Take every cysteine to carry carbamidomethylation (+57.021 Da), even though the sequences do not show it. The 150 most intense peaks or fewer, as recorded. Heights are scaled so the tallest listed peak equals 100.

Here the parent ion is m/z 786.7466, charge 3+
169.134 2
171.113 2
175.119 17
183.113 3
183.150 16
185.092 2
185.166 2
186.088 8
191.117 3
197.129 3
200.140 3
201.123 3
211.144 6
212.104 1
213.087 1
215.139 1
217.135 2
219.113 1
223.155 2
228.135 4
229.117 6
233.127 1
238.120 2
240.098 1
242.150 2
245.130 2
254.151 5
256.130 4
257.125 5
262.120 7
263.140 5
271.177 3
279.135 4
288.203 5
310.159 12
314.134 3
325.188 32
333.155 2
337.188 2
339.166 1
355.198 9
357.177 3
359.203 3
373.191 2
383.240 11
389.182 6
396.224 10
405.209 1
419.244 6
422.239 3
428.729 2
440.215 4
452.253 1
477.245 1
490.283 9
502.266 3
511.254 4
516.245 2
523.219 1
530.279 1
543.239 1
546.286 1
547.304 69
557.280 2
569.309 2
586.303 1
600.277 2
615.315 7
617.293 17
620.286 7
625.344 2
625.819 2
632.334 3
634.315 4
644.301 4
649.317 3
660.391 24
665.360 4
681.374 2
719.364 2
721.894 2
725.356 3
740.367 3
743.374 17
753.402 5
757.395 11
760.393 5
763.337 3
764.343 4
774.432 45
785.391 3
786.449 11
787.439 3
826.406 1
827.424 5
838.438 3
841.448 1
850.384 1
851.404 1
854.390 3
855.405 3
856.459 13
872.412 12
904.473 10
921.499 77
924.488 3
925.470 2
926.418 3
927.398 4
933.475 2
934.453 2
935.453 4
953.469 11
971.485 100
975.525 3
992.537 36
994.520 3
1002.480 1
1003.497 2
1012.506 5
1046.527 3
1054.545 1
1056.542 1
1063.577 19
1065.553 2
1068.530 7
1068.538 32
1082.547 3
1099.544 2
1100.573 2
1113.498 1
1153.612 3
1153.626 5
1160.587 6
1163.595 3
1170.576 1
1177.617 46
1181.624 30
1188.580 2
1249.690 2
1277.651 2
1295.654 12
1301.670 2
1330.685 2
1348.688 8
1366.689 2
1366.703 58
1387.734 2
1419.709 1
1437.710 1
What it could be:
* VPGTPYQLDPINAAFNIGAMIR [0.98]
Mods: none | Molecular formula: C107H168N28O30S | Calculated mass: 2357.2202 Da | Explained intensity: 76% | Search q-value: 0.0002 | From protein: 2-methylcitrate dehydratase (SMACR_01359, A0A8S8ZW27) | Residues: 145-166 | Observed mass: 2357.218 Da | Order not shown by the fragments: V1-P2
Peak annotations:
971.485 b9
921.499 y8
547.304 y5
1366.703 b13
1177.617 y11
774.432 y7
992.537 y9
325.188 int PIN
1068.538 b10
1181.624 b11
660.391 y6
1063.577 y10
743.374 b7
617.293 int PYQLD
175.119 y1
183.150 int PI-CO
856.459 b8
953.469 b9-H2O
904.473 y8-NH3
396.224 int PINA
355.198 b4
490.283 y4
186.088 int NA
1348.688 b13-H2O
262.120 int FN
615.315 b6
389.182 int PYQ
211.144 int PI
229.117 int LD
419.244 y3
1160.587 y11-NH3
288.203 y2
1153.626 a11
254.151 b3
257.125 int NAA
440.215 int DPIN
228.135 int IN
644.301 int PGTPYQ
256.130 int PGT
271.177 y2-NH3
357.177 int QLD
502.266 int PYQL
200.140 int IN-CO
191.117 int AF-CO
197.129 b2
201.123 int LD-CO
725.356 b7-H2O
185.092 int DP-CO
333.155 int AFN
337.188 b4-H2O
242.150 int QL
238.120 int PGT-H2O
217.135 int MI-CO
373.191 int IGAM
245.130 int MI
1277.651 b12-H2O
516.245 int PGTPY
171.113 int IG
169.134 a2
452.253 b5
530.279 y5-NH3
219.113 int AF
213.087 int DP

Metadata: Sample from Sordaria macrospora. Conditions of this sample: material: mycelium; medium: Sordaria Westergaard's medium with 50 nM biotin and 40 mg/L arginine; time: 4 days growth; treatment: biotin boost 10 µM, 30 min; extract: biotin affinity purification (Strep-Tactin). Proteolytic enzyme: trypsin. Instrument for these spectra: Q Exactive HF. Multiply charged fragments may be listed at their singly charged m/z, since the data were charge-deconvoluted.